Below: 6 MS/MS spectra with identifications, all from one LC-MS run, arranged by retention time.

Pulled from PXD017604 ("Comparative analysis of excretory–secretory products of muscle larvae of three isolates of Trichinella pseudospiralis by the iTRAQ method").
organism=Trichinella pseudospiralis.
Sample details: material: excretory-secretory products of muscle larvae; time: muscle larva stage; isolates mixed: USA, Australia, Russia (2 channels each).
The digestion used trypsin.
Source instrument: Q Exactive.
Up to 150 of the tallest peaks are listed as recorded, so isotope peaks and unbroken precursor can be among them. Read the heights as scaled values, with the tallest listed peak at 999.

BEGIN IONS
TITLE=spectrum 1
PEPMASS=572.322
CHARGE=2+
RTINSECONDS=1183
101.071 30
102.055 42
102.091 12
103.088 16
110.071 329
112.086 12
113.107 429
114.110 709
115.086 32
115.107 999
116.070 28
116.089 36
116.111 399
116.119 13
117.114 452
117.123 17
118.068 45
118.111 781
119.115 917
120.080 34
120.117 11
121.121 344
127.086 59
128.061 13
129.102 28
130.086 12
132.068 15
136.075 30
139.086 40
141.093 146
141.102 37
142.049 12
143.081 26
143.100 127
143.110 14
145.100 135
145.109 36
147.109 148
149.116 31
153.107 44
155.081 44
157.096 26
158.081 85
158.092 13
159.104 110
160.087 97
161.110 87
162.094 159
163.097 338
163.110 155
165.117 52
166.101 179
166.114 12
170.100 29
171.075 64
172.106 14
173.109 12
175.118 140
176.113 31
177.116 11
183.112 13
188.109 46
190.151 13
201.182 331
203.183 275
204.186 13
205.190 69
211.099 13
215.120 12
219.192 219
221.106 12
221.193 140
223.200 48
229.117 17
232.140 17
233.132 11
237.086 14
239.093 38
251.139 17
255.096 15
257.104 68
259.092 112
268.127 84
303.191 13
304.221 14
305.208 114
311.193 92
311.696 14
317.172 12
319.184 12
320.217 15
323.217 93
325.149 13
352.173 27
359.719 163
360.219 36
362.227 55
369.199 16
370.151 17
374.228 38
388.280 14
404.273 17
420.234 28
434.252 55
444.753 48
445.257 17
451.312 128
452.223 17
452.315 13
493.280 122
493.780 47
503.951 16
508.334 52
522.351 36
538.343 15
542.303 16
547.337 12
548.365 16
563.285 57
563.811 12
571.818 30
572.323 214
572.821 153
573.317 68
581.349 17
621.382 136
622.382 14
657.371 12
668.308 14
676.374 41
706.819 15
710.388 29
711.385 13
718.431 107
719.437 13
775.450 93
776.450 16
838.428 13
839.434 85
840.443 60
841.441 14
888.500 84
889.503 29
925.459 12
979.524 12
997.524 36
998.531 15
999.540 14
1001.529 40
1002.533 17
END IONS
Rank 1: [+304.2054]-EEIVHGR (prob. 90%)
What each peak is: immonium E = 102.055; immonium H = 110.071; immonium R-17 = 112.086; tag reporter = 113.107; tag reporter = 114.110; tag reporter = 115.107; tag reporter = 116.111; tag reporter = 116.119; tag reporter = 117.114; tag reporter = 117.123; tag reporter = 118.111; tag reporter = 119.115; tag reporter = 120.117; tag reporter = 121.121; y1-17 = 158.092; y1 = 175.118; y2 = 232.140; y3-17 = 352.173; y3 = 369.199; b1 = 434.252; b2 = 563.285; precursor-17(2+) = 563.811; precursor(2+) = 572.323; precursor(2+)+i = 572.821; y5 = 581.349; b3 = 676.374; y6 = 710.388; y6+i = 711.385; b4 = 775.450; b4+i = 776.450

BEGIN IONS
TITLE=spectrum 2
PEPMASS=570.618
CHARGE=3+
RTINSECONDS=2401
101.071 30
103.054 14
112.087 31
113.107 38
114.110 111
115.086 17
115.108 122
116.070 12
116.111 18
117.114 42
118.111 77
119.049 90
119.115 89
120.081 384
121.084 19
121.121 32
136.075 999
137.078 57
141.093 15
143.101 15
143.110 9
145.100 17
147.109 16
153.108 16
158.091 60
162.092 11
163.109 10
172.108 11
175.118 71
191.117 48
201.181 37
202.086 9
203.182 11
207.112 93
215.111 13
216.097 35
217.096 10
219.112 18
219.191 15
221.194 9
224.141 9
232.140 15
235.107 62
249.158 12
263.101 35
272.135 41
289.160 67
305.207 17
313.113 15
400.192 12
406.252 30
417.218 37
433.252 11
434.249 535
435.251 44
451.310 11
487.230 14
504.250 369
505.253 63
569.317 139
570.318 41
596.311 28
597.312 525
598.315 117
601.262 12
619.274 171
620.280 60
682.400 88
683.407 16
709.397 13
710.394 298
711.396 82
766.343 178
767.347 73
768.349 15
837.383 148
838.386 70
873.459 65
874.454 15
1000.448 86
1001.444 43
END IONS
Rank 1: [+304.2054]-EYIYAFDSQGGR (prob. 99%)
What each peak is: immonium Q = 101.071; immonium R-17 = 112.087; tag reporter = 113.107; tag reporter = 114.110; tag reporter = 115.108; tag reporter = 116.111; tag reporter = 117.114; tag reporter = 118.111; tag reporter = 119.115; tag reporter = 121.121; immonium Y = 136.075; immonium Y+i = 137.078; y1-17 = 158.091; y1 = 175.118; AF-28 internal = 191.117; YA-28 internal = 207.112; y2-17 = 215.111; SQ internal = 216.097; AF internal = 219.112; y2 = 232.140; YA internal = 235.107; FD internal = 263.101; y3-17 = 272.135; y3 = 289.160; y4-17 = 400.192; a1 = 406.252; y4 = 417.218; b1 = 434.249; b1+i = 435.251; y5-17 = 487.230; y5 = 504.250; y5+i = 505.253; b2 = 597.312; b2+i = 598.315; y6-18 = 601.262; y6 = 619.274; y6+i = 620.280; a3 = 682.400; a3+i = 683.407; b3 = 710.394; b3+i = 711.396; y7 = 766.343; y7+i = 767.347; y7+2i = 768.349; y8 = 837.383; y8+i = 838.386; b4 = 873.459; y9 = 1000.448; y9+i = 1001.444

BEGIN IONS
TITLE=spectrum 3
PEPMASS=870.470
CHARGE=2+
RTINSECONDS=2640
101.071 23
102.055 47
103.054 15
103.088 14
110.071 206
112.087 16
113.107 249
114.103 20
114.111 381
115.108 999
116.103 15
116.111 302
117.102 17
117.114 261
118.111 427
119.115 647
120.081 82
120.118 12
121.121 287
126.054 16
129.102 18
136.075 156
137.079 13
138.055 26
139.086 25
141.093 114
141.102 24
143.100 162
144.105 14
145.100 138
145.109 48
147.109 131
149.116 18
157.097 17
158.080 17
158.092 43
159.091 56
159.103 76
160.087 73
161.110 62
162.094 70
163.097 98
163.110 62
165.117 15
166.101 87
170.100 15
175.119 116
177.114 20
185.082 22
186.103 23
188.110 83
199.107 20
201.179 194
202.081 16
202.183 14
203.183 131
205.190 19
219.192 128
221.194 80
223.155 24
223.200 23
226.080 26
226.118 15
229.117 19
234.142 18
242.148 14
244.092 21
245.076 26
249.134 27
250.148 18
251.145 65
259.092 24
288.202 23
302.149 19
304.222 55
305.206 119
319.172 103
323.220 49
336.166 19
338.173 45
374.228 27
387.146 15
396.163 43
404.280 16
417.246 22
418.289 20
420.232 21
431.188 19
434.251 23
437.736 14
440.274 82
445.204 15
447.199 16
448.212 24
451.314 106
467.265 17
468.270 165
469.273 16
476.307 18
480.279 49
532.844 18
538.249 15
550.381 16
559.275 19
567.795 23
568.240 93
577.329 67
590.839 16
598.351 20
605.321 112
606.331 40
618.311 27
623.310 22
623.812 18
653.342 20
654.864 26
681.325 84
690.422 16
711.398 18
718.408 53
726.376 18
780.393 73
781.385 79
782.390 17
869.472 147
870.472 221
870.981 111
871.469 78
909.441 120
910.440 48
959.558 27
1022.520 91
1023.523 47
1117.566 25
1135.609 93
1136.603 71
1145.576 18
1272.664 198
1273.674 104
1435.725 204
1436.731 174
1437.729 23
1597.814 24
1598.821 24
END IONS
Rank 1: [+304.2054]-YHLLQYAVEGSR (prob. 99%)
What each peak is: immonium Q = 101.071; immonium E = 102.055; immonium H = 110.071; immonium R-17 = 112.087; tag reporter = 113.107; tag reporter = 114.103; tag reporter = 114.111; tag reporter = 115.108; tag reporter = 116.103; tag reporter = 116.111; tag reporter = 117.102; tag reporter = 117.114; tag reporter = 118.111; tag reporter = 119.115; tag reporter = 120.118; tag reporter = 121.121; immonium Y = 136.075; immonium Y+i = 137.079; y1-17 = 158.092; y1 = 175.119; y3-17 = 302.149; y3 = 319.172; y4-17 = 431.188; a1 = 440.274; y4 = 448.212; b1 = 468.270; b1+i = 469.273; a2 = 577.329; y6 = 618.311; a3 = 690.422; b9(2+) = 711.398; b3 = 718.408; y7 = 781.385; y7+i = 782.390; precursor(2+) = 870.472; precursor(2+)+i = 870.981; y8 = 909.441; y8+i = 910.440; b5 = 959.558; y9 = 1022.520; y9+i = 1023.523; y10 = 1135.609; y10+i = 1136.603; y11 = 1272.664; y11+i = 1273.674

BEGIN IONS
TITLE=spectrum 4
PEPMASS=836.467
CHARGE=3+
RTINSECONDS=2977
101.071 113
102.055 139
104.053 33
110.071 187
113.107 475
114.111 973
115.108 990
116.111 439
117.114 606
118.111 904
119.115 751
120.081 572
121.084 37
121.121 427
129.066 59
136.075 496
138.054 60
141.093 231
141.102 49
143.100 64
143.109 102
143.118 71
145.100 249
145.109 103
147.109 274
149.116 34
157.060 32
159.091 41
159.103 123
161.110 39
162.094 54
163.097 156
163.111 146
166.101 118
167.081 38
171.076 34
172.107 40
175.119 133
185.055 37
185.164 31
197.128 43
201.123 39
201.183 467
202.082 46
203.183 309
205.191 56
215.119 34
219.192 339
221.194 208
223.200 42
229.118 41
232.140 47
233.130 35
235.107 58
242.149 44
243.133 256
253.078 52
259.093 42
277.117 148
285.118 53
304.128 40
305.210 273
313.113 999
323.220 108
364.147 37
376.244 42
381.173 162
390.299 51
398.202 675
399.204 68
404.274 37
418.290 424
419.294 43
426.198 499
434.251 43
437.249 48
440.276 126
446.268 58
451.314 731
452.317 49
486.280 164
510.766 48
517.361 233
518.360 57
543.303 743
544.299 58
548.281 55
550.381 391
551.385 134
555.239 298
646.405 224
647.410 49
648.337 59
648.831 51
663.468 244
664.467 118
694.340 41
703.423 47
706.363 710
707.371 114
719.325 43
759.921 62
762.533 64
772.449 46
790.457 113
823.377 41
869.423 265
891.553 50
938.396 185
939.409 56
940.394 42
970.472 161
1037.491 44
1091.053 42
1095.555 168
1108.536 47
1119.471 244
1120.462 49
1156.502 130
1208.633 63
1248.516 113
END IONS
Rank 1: [+304.2054]-IVEGSTM[+15.9949]GISSSFEVLVK[+304.2054] (prob. 99%)
What each peak is: immonium E = 102.055; immonium M = 104.053; tag reporter = 113.107; tag reporter = 114.111; tag reporter = 115.108; tag reporter = 116.111; tag reporter = 117.114; tag reporter = 118.111; tag reporter = 119.115; tag reporter = 121.121; cleaved tag = 305.210; a1 = 390.299; b1 = 418.290; b1+i = 419.294; y1 = 451.314; y1+i = 452.317; b2 = 517.361; b2+i = 518.360; y2 = 550.381; y2+i = 551.385; b3 = 646.405; b3+i = 647.410; y3 = 663.468; y3+i = 664.467; b4 = 703.423; y4 = 762.533; b5-18 = 772.449; b5 = 790.457; b8 = 1095.555; b9 = 1208.633

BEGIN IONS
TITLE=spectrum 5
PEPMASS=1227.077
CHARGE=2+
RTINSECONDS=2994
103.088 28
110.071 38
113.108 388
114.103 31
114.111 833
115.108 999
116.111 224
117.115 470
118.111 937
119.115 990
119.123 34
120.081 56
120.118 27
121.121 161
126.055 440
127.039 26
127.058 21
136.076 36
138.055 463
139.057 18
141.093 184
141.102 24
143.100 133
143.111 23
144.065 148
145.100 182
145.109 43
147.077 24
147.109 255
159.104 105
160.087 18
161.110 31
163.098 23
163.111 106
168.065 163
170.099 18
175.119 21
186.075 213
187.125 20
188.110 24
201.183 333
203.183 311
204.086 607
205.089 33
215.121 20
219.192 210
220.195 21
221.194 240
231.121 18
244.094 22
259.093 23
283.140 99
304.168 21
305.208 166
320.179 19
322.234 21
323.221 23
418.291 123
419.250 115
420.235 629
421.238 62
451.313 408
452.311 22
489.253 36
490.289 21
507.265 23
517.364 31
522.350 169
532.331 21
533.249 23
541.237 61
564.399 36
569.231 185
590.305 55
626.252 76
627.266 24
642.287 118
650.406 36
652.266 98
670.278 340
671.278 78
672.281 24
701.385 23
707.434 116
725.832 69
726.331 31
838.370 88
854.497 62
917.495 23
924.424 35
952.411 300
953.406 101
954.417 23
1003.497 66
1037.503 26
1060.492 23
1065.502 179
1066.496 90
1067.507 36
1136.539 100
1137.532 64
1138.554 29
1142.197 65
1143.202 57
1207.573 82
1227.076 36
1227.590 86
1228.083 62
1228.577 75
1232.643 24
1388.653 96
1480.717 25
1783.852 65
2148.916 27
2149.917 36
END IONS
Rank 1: [+304.2054]-DC[+45.9877]TPANIAANEC[+45.9877]FGGAAK[+304.2054] (prob. 99%)
What each peak is: tag reporter = 113.108; tag reporter = 114.103; tag reporter = 114.111; tag reporter = 115.108; tag reporter = 116.111; tag reporter = 117.115; tag reporter = 118.111; tag reporter = 119.115; tag reporter = 120.118; tag reporter = 121.121; PAN internal = 283.140; cleaved tag = 305.208; b1 = 420.235; b1+i = 421.238; y1 = 451.313; y2 = 522.350; a2 = 541.237; b2 = 569.231; a3 = 642.287; y4 = 650.406; b3-18 = 652.266; b3 = 670.278; b3+i = 671.278; b3+2i = 672.281; y5 = 707.434; b5 = 838.370; y6 = 854.497; b6 = 952.411; b6+i = 953.406; b6+2i = 954.417; y7 = 1003.497; a7 = 1037.503; b7 = 1065.502; b7+i = 1066.496; b7+2i = 1067.507; b8 = 1136.539; b9 = 1207.573; precursor(2+) = 1227.076; y11 = 1388.653; y15 = 1783.852

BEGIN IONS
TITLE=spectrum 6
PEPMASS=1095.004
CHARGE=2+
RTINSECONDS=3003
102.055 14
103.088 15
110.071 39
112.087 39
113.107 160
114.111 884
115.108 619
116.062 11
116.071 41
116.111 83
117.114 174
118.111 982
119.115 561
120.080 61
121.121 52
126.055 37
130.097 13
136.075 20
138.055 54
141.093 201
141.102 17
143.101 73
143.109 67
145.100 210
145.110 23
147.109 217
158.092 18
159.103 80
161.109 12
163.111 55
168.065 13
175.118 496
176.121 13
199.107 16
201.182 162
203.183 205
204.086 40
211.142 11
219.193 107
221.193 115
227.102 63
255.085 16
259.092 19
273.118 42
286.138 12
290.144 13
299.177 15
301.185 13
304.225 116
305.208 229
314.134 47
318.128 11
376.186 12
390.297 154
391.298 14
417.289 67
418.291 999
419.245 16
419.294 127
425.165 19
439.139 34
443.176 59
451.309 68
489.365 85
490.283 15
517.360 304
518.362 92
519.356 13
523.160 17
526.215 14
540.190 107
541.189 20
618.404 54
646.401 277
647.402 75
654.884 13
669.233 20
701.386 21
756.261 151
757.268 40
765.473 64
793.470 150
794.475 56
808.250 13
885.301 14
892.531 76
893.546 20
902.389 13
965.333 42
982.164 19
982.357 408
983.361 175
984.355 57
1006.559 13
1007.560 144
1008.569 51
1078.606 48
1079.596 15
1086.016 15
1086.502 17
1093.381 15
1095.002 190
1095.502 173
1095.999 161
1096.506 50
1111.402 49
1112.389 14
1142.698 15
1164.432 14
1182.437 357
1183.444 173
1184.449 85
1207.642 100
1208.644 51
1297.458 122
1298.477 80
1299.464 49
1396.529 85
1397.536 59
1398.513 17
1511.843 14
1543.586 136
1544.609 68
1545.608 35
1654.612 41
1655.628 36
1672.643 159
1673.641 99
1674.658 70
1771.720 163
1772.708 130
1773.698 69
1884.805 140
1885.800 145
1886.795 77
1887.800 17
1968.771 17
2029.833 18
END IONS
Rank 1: [+304.2054]-LVEFVDAEPESETC[+45.9877]DR (prob. 99%)
What each peak is: immonium E = 102.055; immonium R-17 = 112.087; tag reporter = 113.107; tag reporter = 114.111; tag reporter = 115.108; tag reporter = 116.111; tag reporter = 117.114; tag reporter = 118.111; tag reporter = 119.115; tag reporter = 121.121; y1-17 = 158.092; y1 = 175.118; y1+i = 176.121; EP-28 internal = 199.107; EP internal = 227.102; y2-17 = 273.118; VDA internal = 286.138; y2 = 290.144; cleaved tag = 305.208; PES internal = 314.134; SET internal = 318.128; VEF internal = 376.186; a1 = 390.297; a1+i = 391.298; b1 = 418.291; b1+i = 419.294; y3 = 439.139; EPES internal = 443.176; a2 = 489.365; b2 = 517.360; b2+i = 518.362; y4-17 = 523.160; y4 = 540.190; y4+i = 541.189; a3 = 618.404; b3 = 646.401; b3+i = 647.402; y5 = 669.233; y6 = 756.261; y6+i = 757.268; a4 = 765.473; b4 = 793.470; b4+i = 794.475; y7 = 885.301; b5 = 892.531; y8-17 = 965.333; y8 = 982.357; y8+i = 983.361; b6 = 1007.560; b6+i = 1008.569; b7 = 1078.606; precursor-18(2+) = 1086.016; precursor-17(2+) = 1086.502; y9-18 = 1093.381; precursor(2+) = 1095.002; precursor(2+)+i = 1095.502; precursor(2+)+2i = 1095.999; precursor(2+)+3i = 1096.506; y9 = 1111.402; y10-18 = 1164.432; y10 = 1182.437; y10+i = 1183.444; y10+2i = 1184.449; b8 = 1207.642; b8+i = 1208.644; y11 = 1297.458; y12 = 1396.529; y12+i = 1397.536; y13 = 1543.586; y14-18 = 1654.612; y14-18+i = 1655.628; y14 = 1672.643; y14+i = 1673.641; y14+2i = 1674.658; y15 = 1771.720; y15+i = 1772.708; y15+2i = 1773.698